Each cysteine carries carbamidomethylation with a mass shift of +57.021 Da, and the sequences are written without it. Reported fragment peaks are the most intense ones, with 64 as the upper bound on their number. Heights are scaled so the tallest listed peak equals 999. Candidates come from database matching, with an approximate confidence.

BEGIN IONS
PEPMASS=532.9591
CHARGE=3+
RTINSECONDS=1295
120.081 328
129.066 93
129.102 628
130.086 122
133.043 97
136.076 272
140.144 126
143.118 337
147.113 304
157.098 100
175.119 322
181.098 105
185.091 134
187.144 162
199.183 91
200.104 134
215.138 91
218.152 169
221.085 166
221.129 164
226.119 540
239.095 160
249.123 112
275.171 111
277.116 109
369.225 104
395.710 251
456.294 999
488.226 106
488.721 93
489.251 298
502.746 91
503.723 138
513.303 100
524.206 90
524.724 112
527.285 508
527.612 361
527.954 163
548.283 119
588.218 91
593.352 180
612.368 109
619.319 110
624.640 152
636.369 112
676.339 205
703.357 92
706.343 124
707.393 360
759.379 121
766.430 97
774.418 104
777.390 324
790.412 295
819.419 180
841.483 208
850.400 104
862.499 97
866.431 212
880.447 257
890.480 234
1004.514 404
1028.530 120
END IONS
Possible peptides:
* REYVAGTINHPAIR, probability 99%
Modified residues: none
Theoretical neutral mass: 1595.8532 Da
Mass error: +1.4 ppm
Share of listed intensity explained: 33%
Bond coverage: 8 of 13
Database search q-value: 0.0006
Neutral mass: 1595.855 Da
Residues whose order the peaks leave open: R1-V4, P11-I13
Peak annotations: y4 456.294; prec-NH3³⁺ 527.285; b9 1004.514; y6 707.393; b7 777.390; y1 175.119; immonium Y 136.076; b8 890.480; b6 676.339; y5 593.352; b7-H2O 759.379; b4 548.283; b5 619.319; b13-NH3²⁺ 703.357

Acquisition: Digestion of the proteins employed trypsin. Note that the data were acquired on LTQ Orbitrap Elite with HCD fragmentation.